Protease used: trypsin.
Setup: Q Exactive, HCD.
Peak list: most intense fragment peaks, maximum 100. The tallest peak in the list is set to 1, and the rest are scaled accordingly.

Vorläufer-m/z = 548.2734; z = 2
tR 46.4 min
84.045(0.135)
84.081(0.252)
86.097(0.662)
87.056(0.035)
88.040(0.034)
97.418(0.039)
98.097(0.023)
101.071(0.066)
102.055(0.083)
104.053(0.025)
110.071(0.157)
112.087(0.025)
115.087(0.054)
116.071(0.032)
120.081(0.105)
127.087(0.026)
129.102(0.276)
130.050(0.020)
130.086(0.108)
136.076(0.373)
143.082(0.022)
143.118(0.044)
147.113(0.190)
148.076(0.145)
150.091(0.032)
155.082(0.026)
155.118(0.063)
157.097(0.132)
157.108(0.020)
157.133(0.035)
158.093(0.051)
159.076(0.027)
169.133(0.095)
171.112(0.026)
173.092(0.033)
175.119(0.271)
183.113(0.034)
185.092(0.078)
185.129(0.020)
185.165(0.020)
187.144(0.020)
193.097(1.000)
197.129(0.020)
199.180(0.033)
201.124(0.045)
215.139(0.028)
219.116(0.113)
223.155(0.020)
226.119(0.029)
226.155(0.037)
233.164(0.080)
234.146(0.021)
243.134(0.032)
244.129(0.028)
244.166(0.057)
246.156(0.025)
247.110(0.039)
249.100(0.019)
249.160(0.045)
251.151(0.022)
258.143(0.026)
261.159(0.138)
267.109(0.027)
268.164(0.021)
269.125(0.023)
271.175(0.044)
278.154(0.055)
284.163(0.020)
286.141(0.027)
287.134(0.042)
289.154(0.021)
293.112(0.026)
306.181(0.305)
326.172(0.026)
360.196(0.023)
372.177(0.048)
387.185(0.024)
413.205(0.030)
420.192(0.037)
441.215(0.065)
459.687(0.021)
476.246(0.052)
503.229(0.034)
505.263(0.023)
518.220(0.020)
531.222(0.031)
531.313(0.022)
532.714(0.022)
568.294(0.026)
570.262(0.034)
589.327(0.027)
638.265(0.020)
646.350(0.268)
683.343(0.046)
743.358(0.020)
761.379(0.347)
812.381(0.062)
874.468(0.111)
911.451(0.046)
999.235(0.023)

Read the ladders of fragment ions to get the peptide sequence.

Converting the precursor at m/z 548.2734 (2+) to neutral mass gives 1094.532 Da.

The y-ion series, read from the C-terminus, with a start of 19.018 (water plus a proton):
y1 147.113: +128.095 = K
y2 278.154: +131.041 = M
y3 441.215: +163.061 = Y
y4 570.262: +129.047 = E
y5 683.343: +113.081 = L/I
y6 812.381: +129.038 = E
y7 911.451: +99.070 = V
From the final y ion to the full peptide (MH+): 184.09 = a gap that could be P + S

b fragments, read from the N-terminus, starting with one proton (1.007):
b2 185.092: +184.085 = a gap that could be P + S
b3 284.163: +99.071 = V
b4 413.205: +129.042 = E

That gives [gap 184.085]VELEYMK; these steps do not settle the rest. Each L may be isoleucine.

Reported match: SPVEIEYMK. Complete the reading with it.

184.085: SP, 184.085 by calculation
Total: 1094.532 Da calculated, 1094.532 Da from the precursor.

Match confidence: 0.99
Explained peaks:
  84.045 imm. E-H2O
  84.081 imm. K-NH3
  86.097 imm. L/I
  102.055 imm. E
  104.053 imm. M
  129.102 y1-H2O
  130.086 y1-NH3
  136.076 imm. Y
  147.113 y1
  157.097 a2
  185.092 b2
  278.154 y2
  284.163 b3
  326.172 PVE internal
  372.177 EIE internal
  413.205 b4
  441.215 y3
  568.294 PVEIE internal
  570.262 y4
  683.343 y5
  812.381 y6
  911.451 y7